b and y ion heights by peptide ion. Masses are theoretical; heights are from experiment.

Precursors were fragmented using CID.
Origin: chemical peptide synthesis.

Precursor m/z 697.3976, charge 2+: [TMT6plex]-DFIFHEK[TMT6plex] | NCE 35
345.197 54 b1
376.276 55 y1
395.226 4 y4^2
492.266 58 b2
505.318 59 y2
525.303 14 y6^2
605.350 87 b3
642.377 77 y3
752.418 69 b4
789.446 100 y4
889.477 38 b5
902.530 33 y5
1018.520 42 b6
1049.598 48 y6

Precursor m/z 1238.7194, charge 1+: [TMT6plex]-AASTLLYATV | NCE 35
372.244 2 b2
459.276 5 b3
560.324 20 b4
673.408 53 b5
786.492 97 b6
949.556 97 b7
1020.593 100 b8
1121.640 66 b9

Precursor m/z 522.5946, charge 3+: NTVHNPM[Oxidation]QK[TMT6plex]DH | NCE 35
156.077 3 y1
216.098 8 b2
271.104 4 y2
315.166 6 b3
378.714 2 y4^2
452.225 11 b4
469.711 2 b8^2
500.758 18 y6^2
557.779 42 y7^2
566.268 9 b5
626.309 100 y8^2
628.362 2 y3
648.340 5 b9^2
675.843 46 y9^2
705.854 24 b10^2
726.367 2 y10^2
756.420 1 y4
1000.508 3 y6